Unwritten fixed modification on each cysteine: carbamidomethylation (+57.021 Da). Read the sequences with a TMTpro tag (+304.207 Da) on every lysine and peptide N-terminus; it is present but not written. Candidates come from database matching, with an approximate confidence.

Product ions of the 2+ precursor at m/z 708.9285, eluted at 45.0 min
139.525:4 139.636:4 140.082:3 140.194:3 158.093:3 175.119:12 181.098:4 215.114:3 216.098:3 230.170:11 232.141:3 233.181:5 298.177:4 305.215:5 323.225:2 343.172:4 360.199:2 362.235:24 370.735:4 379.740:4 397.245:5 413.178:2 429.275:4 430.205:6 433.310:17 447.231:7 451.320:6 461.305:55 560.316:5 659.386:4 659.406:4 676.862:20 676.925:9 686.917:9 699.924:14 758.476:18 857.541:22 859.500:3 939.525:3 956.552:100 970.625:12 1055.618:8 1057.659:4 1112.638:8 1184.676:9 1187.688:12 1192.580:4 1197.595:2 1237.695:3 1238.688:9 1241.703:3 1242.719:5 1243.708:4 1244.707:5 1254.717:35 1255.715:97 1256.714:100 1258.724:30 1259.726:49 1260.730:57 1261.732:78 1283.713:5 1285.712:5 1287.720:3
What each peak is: 158.093 y1-NH3, 175.119 y1, 215.114 y2-NH3, 232.141 y2, 298.177 int(VPT), 305.215 intact tag, 343.172 y3-NH3, 360.199 y3, 362.235 b1, 397.245 int(VPTV), 430.205 y4-NH3, 433.310 a2, 447.231 y4, 461.305 b2, 560.316 y5, 659.386 y6, 659.406 b4, 699.924 parent-H2O^2, 758.476 b5, 857.541 b6, 859.500 y8, 939.525 y9-NH3, 956.552 y9, 970.625 b7, 1055.618 y10, 1057.659 b8
Match: GVPTVVISQGR [high, 99%]
PTMs: only the fixed ones | Error: +0.2 ppm | Explained intensity: 36% | Source protein: Dihydropyrimidinase-related protein 4 (Dpysl4, O35098) | Protein positions: 441-451 | Organism: Mus musculus | Measured neutral mass: 1415.842 Da | Order taken from the database: none

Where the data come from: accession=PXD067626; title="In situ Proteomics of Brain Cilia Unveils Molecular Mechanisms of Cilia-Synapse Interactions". Derived from Mus musculus. Recorded for this sample: extract: streptavidin-enriched biotinylated proteins; fraction: fraction 8. The proteins were cleaved with trypsin. The peptide ions were fragmented by HCD.